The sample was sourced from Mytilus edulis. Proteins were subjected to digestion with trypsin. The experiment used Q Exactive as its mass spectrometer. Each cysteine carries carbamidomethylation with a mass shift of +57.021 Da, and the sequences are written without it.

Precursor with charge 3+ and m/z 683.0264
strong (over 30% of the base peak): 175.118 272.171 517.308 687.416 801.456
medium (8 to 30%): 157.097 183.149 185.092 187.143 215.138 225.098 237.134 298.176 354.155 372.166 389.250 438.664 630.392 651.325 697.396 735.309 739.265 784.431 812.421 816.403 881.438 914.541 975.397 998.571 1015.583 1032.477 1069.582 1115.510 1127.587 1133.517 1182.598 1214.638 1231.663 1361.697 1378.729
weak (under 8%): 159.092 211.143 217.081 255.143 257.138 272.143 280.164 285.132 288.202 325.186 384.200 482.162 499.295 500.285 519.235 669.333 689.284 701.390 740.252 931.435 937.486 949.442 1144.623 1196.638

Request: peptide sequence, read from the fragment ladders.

In neutral form, the 3+ precursor at m/z 683.0264 has a mass of 2046.057 Da.

y series, read from the C-terminus, starting from water plus a proton (19.018):
y1 175.118: +156.100 = R
y2 288.202: +113.084 = L/I
y3 389.250: +101.048 = T
y4 517.308: +128.058 = Q
y5 630.392: +113.084 = L/I
y6 687.416: +57.024 = G
y7 801.456: +114.040 = N
y8 914.541: +113.085 = L/I
y9 1015.583: +101.042 = T
y10 1144.623: +129.040 = E
y11 1231.663: +87.040 = S
y12 1378.729: +147.066 = F
Taking the last y ion from MH+ leaves 668.34 = an unread stretch

Here is the b series, read from the N-terminus and starting from a proton (1.007):
b2 185.092: +184.085 = possibly P + S
b3 298.176: +113.084 = L/I
b 669.333: +371.157 = an unread stretch
b 816.403: +147.070 = F
b 1032.477: +216.074 = possibly D + T, or E + S
b 1133.517: +101.040 = T

Sequence with mass gaps: <gap 184.085>L<gap 371.157>FSETLNGLQTLR. L = Leu or Ile.

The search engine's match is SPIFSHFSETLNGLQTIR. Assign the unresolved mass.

SP weighs 184.085, for the gap of 184.085.
FSH weighs 371.159, for the gap of 371.157.
Peptide mass: 2046.053 Da (calculated).

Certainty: 99%
What each peak is: 157.097 = a2, 175.118 = y1, 183.149 = int PI-CO, 185.092 = b2, 187.143 = int TL-CO, 211.143 = int PI, 215.138 = int TL, 217.081 = int SE, 225.098 = int SH, 257.138 = int HF-CO, 280.164 = b3-H2O, 285.132 = int HF, 288.202 = y2, 298.176 = b3, 354.155 = int FSH-H2O, 372.166 = int FSH, 389.250 = y3, 499.295 = y4-H2O, 500.285 = y4-NH3, 517.308 = y4, 519.235 = int FSHF, 630.392 = y5, 651.325 = b6-H2O, 669.333 = b6, 687.416 = y6, 784.431 = y7-NH3, 801.456 = y7, 816.403 = b7, 914.541 = y8, 1015.583 = y9, 1032.477 = b9, 1115.510 = b10-H2O, 1133.517 = b10, 1144.623 = y10, 1214.638 = y11-NH3, 1231.663 = y11, 1361.697 = y12-NH3, 1378.729 = y12